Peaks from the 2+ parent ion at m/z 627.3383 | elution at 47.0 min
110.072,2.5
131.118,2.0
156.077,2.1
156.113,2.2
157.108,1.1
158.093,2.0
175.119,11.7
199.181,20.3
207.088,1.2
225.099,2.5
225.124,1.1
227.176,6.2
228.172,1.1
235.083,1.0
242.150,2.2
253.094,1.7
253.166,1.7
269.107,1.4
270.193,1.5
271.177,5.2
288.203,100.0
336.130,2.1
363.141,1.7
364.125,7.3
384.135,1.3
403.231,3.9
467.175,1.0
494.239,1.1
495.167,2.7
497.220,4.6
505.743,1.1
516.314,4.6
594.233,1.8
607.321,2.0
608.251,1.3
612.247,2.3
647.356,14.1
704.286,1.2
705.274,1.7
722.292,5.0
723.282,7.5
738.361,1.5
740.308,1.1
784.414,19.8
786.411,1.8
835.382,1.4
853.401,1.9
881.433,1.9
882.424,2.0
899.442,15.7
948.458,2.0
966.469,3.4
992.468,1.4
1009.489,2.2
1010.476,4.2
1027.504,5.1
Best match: ILQN[Deamidated]HMLDLR - firm, 98%
Monoisotopic mass: 1252.6598 Da
Precursor mass error: +1.8 ppm
Matched intensity: 82%
From protein: Glucokinase regulatory protein (GCKR, Q14397)
Species: Homo sapiens
Observed mass: 1252.662 Da
Fragment matches:
110.072 → H immonium
157.108 → y1-H2O
158.093 → y1-NH3
175.119 → y1
199.181 → a2
225.099 → internal-N[Deamidated]H-CO
227.176 → b2
242.150 → internal-LQ
253.094 → internal-N[Deamidated]H
269.107 → internal-HM
270.193 → y2-H2O
271.177 → y2-NH3
288.203 → y2
384.135 → internal-N[Deamidated]HM
403.231 → y3
494.239 → internal-LQN[Deamidated]H
497.220 → internal-N[Deamidated]HML
505.743 → y8-NH3++
516.314 → y4
607.321 → b5
647.356 → y5
738.361 → b6
784.414 → y6
881.433 → y7-H2O
882.424 → y7-NH3
899.442 → y7
948.458 → b8-H2O
966.469 → b8
1009.489 → y8-H2O
1010.476 → y8-NH3
1027.504 → y8

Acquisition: The sample under study is from Homo sapiens. Peptides were generated by digestion with trypsin. Fragment ions were generated by HCD.